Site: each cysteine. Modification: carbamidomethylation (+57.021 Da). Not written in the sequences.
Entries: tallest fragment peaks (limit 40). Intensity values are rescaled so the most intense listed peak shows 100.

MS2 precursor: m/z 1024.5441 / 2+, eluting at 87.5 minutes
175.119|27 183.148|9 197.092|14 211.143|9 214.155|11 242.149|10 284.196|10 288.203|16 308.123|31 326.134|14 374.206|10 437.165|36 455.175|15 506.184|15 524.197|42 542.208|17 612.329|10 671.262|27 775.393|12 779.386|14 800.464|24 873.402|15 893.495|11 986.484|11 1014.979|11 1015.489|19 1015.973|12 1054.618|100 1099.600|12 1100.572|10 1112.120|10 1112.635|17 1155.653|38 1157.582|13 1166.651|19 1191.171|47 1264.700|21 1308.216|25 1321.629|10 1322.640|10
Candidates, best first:
  ALVALVQTVVEHTNPWDR	60%
  something unlisted	40%
Precursor neutral mass: 2047.074 Da
Marked peaks: {"175.119": "y1", "284.196": "b3"}

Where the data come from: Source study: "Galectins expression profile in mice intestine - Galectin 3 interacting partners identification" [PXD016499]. The material is from Mus musculus. The sample was digested using trypsin. For these spectra the fragmentation method was HCD.